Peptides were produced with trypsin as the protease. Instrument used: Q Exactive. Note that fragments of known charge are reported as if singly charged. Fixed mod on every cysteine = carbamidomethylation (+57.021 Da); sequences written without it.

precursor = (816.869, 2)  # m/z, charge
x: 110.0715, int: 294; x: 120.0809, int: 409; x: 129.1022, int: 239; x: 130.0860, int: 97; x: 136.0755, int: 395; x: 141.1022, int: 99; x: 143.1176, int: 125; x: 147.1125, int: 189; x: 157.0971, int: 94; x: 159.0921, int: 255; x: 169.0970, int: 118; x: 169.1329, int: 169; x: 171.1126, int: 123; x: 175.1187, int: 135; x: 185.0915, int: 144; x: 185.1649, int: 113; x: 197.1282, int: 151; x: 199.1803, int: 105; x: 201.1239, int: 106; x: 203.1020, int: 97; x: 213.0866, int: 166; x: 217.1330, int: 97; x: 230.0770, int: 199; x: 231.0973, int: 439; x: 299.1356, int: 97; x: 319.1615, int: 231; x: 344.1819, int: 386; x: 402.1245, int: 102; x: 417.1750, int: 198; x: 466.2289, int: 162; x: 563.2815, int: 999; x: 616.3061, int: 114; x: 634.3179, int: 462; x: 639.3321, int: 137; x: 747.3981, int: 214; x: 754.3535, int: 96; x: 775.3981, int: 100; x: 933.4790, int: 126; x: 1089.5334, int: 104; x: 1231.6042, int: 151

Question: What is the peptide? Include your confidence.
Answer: GDNDPSNWLAPFGDK
Confidence: near certain

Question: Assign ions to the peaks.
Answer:
  120.0809 F immonium
  129.1022 y1-H2O
  130.0860 y1-NH3
  141.1022 int AP-CO
  147.1125 y1
  157.0971 int PS-CO
  159.0921 W immonium
  169.0970 int AP
  185.0915 int PS
  213.0866 int DP
  230.0770 int DN
  299.1356 int PSN
  319.1615 y3
  402.1245 b4
  417.1750 int PFGD
  466.2289 y4
  563.2815 y5
  616.3061 y11(2+)
  634.3179 y6
  747.3981 y7
  933.4790 y8
  1231.6042 y11